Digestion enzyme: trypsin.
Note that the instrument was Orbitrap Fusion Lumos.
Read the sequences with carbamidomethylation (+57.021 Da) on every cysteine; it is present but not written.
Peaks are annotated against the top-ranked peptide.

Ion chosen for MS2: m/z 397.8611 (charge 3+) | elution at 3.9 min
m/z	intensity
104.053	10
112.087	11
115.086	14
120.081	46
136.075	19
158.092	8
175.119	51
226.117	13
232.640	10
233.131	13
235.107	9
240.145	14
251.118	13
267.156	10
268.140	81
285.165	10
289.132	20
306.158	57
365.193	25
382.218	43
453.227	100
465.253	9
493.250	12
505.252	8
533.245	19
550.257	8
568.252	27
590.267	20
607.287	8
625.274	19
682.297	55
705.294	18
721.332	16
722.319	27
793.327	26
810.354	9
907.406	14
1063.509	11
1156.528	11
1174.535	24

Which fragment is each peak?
[(175.119, "y1+"), (306.158, "y2+"), (453.227, "y3+"), (568.252, "y4+"), (625.274, "y5+"), (682.297, "y6+"), (810.354, "y7+"), (907.406, "y8+"), (1063.509, "y9+"), (285.165, "b2+"), (382.218, "b3+"), (158.092, "y1-NH3+"), (289.132, "y2-NH3+"), (793.327, "y7-NH3+"), (267.156, "b2-H2O+"), (268.140, "b2-NH3+"), (365.193, "b3-NH3+"), (493.250, "b4-NH3+"), (607.287, "b6-NH3+"), (721.332, "b7-H2O+"), (722.319, "b7-NH3+"), (226.117, "int(PQ)"), (104.053, "imm M"), (112.087, "imm R-NH3"), (120.081, "imm F")]

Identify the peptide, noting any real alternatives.
QRPQGGDFMR
Estimated confidence: 0.99